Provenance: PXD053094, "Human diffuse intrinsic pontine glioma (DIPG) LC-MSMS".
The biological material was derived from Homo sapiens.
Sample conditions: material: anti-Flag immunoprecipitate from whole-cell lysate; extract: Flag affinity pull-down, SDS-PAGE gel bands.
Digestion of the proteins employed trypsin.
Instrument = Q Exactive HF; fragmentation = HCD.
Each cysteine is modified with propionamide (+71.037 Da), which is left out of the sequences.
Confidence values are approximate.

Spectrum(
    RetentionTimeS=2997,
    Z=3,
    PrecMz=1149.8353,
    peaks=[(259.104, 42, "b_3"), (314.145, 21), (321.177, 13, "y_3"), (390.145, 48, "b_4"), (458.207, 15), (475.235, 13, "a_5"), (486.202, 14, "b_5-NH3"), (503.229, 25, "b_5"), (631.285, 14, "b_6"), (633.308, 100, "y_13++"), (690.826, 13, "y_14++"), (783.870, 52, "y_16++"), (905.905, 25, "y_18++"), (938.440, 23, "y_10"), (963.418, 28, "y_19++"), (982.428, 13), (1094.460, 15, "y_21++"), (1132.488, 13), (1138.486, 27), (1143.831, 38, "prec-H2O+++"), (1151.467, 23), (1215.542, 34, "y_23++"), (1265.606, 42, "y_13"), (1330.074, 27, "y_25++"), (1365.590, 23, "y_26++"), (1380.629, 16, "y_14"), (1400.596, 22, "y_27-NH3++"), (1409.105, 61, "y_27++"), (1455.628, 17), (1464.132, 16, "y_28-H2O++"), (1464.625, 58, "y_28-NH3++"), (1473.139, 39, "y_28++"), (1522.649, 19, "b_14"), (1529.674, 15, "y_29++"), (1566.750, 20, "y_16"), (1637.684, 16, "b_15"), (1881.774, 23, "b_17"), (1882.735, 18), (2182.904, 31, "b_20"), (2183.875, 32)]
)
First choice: SGNMIQSANDKNFDDEDSVDGNRPSSASSTSSK [very strong]
Modified residues: none; Mass error: +2.2 ppm; Explained intensity: 84%; Cleavages seen: 15 of 32; Protein: CLIP-associating protein 1 (CLASP1, Q7Z460); Protein's organism: Homo sapiens; Order taken from the database: S1-N3, N9-D10, K11-N12, F13-D14, E16-D17, S18-V19, G21-R23, P24-T30, S31-K33